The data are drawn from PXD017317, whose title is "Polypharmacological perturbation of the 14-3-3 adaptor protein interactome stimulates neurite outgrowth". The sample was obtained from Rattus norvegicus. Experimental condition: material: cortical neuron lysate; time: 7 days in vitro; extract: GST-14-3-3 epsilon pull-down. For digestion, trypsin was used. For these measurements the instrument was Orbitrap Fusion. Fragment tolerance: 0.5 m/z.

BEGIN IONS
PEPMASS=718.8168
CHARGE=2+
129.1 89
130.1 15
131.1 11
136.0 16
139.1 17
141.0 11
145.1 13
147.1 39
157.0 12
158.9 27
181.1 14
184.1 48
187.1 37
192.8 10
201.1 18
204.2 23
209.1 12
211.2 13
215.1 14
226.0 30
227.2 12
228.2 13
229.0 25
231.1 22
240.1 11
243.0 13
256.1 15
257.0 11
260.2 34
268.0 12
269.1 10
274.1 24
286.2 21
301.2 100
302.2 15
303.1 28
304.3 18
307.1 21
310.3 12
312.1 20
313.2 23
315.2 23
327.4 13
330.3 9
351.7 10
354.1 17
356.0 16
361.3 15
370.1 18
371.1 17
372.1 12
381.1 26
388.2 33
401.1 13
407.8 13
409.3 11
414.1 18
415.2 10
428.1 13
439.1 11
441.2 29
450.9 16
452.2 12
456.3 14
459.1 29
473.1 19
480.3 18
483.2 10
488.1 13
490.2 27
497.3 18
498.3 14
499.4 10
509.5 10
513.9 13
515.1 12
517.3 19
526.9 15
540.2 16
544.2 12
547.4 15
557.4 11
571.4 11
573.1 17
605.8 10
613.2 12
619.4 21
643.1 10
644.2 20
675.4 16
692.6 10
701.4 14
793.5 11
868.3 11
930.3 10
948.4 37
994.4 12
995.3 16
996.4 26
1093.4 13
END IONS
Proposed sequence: GSGESASWSAESPGK
Conf.: 0.98
Theoretical neutral mass: 1435.6216 Da; Error: -1.7 ppm; Protein match: GRB2-associated-binding protein 2 (Gab2, Q9EQH1); Residues: 412-426; Observed mass: 1435.619 Da; Residues the ladder does not order: G1-S2, G3-A6, S7-W8, S9-A10
Fragment annotation:
y3	301.2
y1-H2O	129.1
b3-H2O	184.1
y1	147.1
y2-NH3	187.1
y9	948.4
y4	388.2
a4	303.1
y2	204.2
b4-H2O	313.2
y5	517.3
y7	675.4
b2	145.1